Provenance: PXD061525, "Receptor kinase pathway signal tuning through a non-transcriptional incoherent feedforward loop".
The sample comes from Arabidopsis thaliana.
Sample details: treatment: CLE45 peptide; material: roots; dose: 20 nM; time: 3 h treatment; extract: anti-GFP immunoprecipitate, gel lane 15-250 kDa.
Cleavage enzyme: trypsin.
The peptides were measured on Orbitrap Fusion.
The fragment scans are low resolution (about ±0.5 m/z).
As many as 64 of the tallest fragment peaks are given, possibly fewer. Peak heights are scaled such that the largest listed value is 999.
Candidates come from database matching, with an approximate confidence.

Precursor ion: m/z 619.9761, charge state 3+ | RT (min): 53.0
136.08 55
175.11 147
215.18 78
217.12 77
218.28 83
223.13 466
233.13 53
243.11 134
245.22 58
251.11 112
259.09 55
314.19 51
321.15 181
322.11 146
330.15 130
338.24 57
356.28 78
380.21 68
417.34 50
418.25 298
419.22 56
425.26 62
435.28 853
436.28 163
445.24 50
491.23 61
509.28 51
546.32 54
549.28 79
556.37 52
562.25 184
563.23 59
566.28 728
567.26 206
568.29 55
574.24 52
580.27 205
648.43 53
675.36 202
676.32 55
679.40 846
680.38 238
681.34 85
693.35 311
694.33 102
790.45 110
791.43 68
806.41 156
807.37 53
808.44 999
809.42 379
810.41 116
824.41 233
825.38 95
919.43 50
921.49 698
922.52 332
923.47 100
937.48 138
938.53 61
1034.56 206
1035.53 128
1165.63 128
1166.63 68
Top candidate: SYEEALMILELMPYR
Reliability: 0.99
Formula: C84H132N18O25S2; Matched intensity: 85%; Backbone bonds with an ion: 12 of 14; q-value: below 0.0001; Observed mass: 1856.906 Da; Residues whose order the peaks leave open: S1-Y2, E4-A5
Identified fragments: y1 175.11; y2 338.24; y3 435.28; y3^2 218.28; y4 566.28; y5 679.40; y6 808.44; y7 921.49; y8 1034.56; y9 1165.63; b2 251.11; b3 380.21; b5 580.27; b6 693.35; b7 824.41; b8 937.48; y2-NH3 321.15; y3-H2O 417.34; y3-NH3 418.25; y4-NH3 549.28; y6-H2O 790.45; b2-H2O 233.13; b4-H2O 491.23; b5-H2O 562.25; b7-H2O 806.41; b8-H2O 919.43; a2 223.13; b6-H2O or y11^2 675.36; Imm-Y 136.08; y3-NH3 isotope 419.22; y3 isotope 436.28; b5-H2O isotope 563.23; y4 isotope 567.26; y5 isotope 680.38; b6 isotope 694.33; b7-H2O isotope 807.37; y6 isotope 809.42; b7 isotope 825.38; y7 isotope 922.52; b8 isotope 938.53; y8 isotope 1035.53; y9 isotope 1166.63